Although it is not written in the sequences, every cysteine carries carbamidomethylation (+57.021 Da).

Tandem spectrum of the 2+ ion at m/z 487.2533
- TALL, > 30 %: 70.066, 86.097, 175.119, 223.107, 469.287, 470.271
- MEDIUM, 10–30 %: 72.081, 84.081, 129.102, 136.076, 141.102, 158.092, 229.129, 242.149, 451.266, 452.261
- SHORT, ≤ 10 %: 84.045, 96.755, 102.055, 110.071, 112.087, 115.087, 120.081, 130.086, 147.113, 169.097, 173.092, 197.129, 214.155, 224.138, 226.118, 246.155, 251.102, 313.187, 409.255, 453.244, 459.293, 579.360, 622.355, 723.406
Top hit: SYTYAQIK
How sure: 0.95
Modifications: none | Formula: C45H68N10O14 | Calculated monoisotopic mass: 972.4916 Da | Mass error: +0.4 ppm | Intensity explained: 25% | Cleavages seen: 4 of 7 | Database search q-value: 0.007
Peak labels: [(84.045, "immonium Q-NH3"), (84.081, "immonium K-NH3"), (86.097, "immonium L/I"), (129.102, "y1-H2O"), (130.086, "y1-NH3"), (136.076, "immonium Y"), (147.113, "y1"), (223.107, "a2"), (251.102, "b2"), (459.293, "y4"), (622.355, "y5"), (723.406, "y6")]

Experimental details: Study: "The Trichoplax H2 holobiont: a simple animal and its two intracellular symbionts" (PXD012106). The sample material stems from Trichoplax sp. H2. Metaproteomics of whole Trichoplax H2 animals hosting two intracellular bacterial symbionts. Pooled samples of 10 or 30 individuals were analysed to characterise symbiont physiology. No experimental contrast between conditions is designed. The sample: material: whole animals. The peptides result from digestion with trypsin. Acquisition details: instrument Q Exactive, fragmentation HCD.